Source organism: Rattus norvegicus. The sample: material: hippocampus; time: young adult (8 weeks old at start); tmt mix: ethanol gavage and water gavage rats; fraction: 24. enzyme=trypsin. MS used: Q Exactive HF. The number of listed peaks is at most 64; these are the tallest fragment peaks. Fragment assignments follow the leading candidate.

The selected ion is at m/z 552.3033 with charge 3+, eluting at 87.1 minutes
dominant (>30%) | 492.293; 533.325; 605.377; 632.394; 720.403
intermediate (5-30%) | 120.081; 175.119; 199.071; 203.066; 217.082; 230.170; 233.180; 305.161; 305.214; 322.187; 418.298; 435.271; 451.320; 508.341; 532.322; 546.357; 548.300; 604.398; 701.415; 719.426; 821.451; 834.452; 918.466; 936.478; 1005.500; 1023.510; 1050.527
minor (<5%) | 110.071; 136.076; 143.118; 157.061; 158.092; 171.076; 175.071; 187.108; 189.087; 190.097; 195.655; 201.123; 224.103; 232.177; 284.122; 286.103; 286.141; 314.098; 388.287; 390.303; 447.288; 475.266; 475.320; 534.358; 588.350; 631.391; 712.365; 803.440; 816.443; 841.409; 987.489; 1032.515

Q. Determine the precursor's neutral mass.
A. The neutral mass is 1653.888 Da, from (m/z − 1.00728) × 3.

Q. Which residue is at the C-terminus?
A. Arginine, i.e. R.

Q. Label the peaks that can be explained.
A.
120.081: immonium F
158.092: y1-17
175.071: internal-SD-28
175.119: y1
187.108: internal-VS
189.087: internal-DT-28
199.071: internal-DT-18
203.066: internal-SD
217.082: internal-DT
286.141: internal-DLG
305.161: y2-17
305.214: whole tag
322.187: y2
390.303: a1
418.298: b1
435.271: y3
475.266: y4-17
492.293: y4
533.325: b2
588.350: y5-17
604.398: a3
605.377: y5
632.394: b3
701.415: b4-18
719.426: b4
720.403: y6
803.440: y7-18
816.443: b5-18
821.451: y7
834.452: b5
918.466: y8-18
936.478: y8
1005.500: y9-18
1023.510: y9
1032.515: b7-18
1050.527: b7

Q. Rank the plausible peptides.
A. [TMTpro]-IDVSDTDLGIFR, very strong, 99%